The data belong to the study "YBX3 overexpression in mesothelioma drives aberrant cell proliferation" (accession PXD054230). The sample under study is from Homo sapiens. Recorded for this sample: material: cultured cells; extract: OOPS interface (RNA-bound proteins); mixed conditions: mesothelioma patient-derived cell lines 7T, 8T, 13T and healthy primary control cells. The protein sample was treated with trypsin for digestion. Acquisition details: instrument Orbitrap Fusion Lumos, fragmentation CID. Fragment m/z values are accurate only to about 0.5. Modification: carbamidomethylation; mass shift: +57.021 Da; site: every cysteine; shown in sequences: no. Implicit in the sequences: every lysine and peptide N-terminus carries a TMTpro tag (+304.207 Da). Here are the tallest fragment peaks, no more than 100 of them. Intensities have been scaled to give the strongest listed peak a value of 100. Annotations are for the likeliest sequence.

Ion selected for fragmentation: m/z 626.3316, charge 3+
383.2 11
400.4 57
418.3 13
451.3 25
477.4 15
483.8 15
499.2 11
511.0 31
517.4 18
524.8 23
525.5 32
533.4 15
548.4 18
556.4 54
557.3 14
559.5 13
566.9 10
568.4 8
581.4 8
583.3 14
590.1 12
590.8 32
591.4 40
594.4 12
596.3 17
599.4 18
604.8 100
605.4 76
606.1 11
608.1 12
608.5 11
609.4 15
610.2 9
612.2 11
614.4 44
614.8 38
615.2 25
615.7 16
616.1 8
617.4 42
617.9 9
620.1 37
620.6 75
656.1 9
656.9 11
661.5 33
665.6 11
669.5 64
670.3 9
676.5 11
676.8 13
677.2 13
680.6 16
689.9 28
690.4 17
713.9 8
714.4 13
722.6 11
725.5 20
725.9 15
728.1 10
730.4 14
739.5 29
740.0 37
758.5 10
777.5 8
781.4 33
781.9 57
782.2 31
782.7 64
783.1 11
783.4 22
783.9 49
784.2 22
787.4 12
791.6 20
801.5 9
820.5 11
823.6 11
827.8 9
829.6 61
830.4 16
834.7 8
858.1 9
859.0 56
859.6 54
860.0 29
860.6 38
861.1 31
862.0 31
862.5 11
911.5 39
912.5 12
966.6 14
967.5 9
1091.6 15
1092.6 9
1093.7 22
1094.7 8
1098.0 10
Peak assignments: 383.2 [y4-NH3+] | 400.4 [y4+] | 418.3 [b1+] | 483.8 [y9++] | 517.4 [b2+] | 524.8 [b6++] | 556.4 [y6+] | 557.3 [y6+ 13C] | 599.4 [y11++] | 604.8 [b7++] | 620.6 [precursor-H2O+++] | 661.5 [b8++] | 669.5 [y7+] | 670.3 [y7+ 13C] | 689.9 [b9++] | 730.4 [y13++ or b10-H2O++] | 739.5 [b10++] | 829.6 [y8+] | 830.4 [y8+ 13C] | 911.5 [b5+] | 912.5 [b5+ 13C] | 966.6 [y9+] | 967.5 [y9+ 13C]
Likeliest peptide: LVYCAHCLGVPGAR - very strong
Modified residues: only the fixed ones; Molecular formula: C76[13C]7H134N22[15N]2O21S2; Theoretical neutral mass: 1875.9772 Da; Intensity explained: 31%; Bond coverage: 9 of 13; Order not shown by the fragments: C4-A5, P11-R14